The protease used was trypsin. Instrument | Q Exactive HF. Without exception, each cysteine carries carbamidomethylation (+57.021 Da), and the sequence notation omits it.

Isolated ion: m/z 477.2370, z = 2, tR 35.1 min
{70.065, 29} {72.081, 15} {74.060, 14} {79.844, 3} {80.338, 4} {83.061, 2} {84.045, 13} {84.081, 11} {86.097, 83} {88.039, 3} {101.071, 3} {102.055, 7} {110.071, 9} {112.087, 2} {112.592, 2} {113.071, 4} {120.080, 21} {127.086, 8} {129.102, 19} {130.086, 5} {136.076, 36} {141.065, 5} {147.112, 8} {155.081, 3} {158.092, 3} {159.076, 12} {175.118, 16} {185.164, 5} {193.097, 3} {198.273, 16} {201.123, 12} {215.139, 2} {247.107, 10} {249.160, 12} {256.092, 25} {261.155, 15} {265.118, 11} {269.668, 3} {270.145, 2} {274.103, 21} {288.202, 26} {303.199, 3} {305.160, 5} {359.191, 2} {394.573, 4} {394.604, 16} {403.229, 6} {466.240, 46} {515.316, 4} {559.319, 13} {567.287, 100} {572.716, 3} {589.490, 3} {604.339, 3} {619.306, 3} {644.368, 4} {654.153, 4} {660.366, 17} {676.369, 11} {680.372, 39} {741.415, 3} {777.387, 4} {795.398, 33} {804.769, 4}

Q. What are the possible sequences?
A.
* ASDLTGSFR	99%

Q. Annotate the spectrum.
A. 567.287 is y5; 86.097 is Imm-L/I; 466.240 is y4; 680.372 is y6; 795.398 is y7; 256.092 is b3-H2O; 274.103 is b3; 120.080 is Imm-F; 175.118 is y1; 74.060 is Imm-T; 159.076 is b2; 305.160 is y2-NH3; 141.065 is b2-H2O; 777.387 is y7-H2O; 88.039 is Imm-D; 158.092 is y1-NH3; 215.139 is int(LT); 359.191 is int(LTGS); 112.087 is Imm-R-NH3